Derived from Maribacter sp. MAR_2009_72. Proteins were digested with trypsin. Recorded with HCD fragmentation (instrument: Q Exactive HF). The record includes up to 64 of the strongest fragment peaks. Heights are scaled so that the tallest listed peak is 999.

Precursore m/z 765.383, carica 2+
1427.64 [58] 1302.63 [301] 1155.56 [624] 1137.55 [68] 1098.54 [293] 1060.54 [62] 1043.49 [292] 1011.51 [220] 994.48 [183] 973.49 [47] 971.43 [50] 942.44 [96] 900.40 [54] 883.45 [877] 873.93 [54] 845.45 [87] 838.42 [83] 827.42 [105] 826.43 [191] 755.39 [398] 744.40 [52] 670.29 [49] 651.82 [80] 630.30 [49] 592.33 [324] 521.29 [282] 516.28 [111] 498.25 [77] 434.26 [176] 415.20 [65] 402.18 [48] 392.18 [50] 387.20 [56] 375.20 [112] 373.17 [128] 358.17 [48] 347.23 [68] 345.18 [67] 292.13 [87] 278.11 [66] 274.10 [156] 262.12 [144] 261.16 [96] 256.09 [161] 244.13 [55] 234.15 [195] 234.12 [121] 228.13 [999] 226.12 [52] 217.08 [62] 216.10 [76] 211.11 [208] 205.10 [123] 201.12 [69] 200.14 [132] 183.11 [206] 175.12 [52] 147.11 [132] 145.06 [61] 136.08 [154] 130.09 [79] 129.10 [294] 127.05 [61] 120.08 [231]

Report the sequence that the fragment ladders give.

The precursor ion (m/z 765.383, charge 2+) has a neutral mass of 1528.751 Da.

Here is the y series, read from the C-terminus and starting from water plus a proton (19.018):
y1 147.11: +128.09 = K
y2 234.15: +87.04 = S
y3 347.23: +113.08 = L/I
y4 434.26: +87.03 = S
y5 521.29: +87.03 = S
y6 592.33: +71.04 = A
y7 755.39: +163.06 = Y
y8 826.43: +71.04 = A
y9 883.45: +57.02 = G
y10 1011.51: +128.06 = Q
y11 1098.54: +87.03 = S
y12 1155.56: +57.02 = G
y13 1302.63: +147.07 = F
Subtracting the last y ion from MH+: 227.13 = a gap, perhaps A + R, or L/I + N, or Q + V

b ladder (N-terminus first), start = proton (1.007):
b2 228.13: +227.12 = a gap, perhaps A + R, or L/I + N, or Q + V
b3 375.20: +147.07 = F

Combined: <gap 227.12>FGSQGAYASSLSK. These steps give only the mass of each gap. Any L could be I.

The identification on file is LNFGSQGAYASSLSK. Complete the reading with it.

LN weighs 227.127, for the gap of 227.12.
Total: 1528.752 Da calculated, 1528.751 Da from the precursor.

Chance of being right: 0.99
Fragment assignments: 228.13 (b2), 883.45 (y9), 1155.56 (y12), 755.39 (y7), 592.33 (y6), 1302.63 (y13), 129.10 (y1-H2O), 1098.54 (y11), 521.29 (y5), 120.08 (immonium F), 1011.51 (y10), 211.11 (b2-NH3), 183.11 (internal-SL-H2O), 234.15 (y2), 826.43 (y8), 994.48 (y10-NH3), 434.26 (y4), 136.08 (immonium Y), 262.12 (internal-NF), 147.11 (y1), 200.14 (a2), 205.10 (internal-FG), 234.12 (internal-NF-CO), 375.20 (b3), 292.13 (internal-FGS), 651.82 (y13++), 130.09 (y1-NH3), 216.10 (internal-SQ), 201.12 (internal-SL), 1137.55 (y12-H2O), 347.23 (y3), 415.20 (b4-NH3), 145.06 (internal-GS), 127.05 (internal-GS-H2O), 358.17 (b3-NH3)